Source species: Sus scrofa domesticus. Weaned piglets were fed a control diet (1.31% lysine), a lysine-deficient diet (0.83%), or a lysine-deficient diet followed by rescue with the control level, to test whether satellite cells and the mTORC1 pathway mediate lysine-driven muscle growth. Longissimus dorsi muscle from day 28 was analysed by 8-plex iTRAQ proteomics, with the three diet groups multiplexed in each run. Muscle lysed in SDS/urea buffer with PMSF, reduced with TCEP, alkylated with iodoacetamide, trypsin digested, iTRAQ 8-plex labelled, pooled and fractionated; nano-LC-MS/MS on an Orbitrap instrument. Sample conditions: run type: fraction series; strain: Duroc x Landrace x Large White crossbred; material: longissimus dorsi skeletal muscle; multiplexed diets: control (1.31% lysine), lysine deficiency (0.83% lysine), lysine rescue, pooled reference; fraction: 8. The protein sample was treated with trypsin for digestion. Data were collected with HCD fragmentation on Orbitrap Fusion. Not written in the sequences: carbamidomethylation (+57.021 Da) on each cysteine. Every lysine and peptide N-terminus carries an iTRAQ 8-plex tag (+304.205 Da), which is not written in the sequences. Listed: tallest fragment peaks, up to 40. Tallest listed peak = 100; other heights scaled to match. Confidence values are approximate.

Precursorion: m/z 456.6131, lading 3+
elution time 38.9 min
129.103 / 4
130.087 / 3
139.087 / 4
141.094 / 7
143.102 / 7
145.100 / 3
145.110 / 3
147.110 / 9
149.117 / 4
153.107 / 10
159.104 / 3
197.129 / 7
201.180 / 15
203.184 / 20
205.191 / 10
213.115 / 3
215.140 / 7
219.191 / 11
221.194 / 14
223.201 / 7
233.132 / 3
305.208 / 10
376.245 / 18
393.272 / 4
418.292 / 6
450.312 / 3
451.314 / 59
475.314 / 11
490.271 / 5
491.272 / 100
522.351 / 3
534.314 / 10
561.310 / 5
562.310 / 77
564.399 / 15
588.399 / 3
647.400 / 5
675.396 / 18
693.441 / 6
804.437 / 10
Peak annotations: 451.314 = y1, 564.399 = y2, 693.441 = y3, 376.245 = b1, 491.272 = b2, 562.310 = b3, 675.396 = b4, 804.437 = b5, 534.314 = a3, 647.400 = a4
Candidate: ADAIEIK (0.99)
PTMs: only the fixed ones; Formula: C47[13C]14H106N14[15N]2O18; Precursor error: -7.8 ppm; Share of listed intensity explained: 61%; Backbone bonds with an ion: 6 of 6; Measured neutral mass: 1366.817 Da; Residues whose order the peaks leave open: none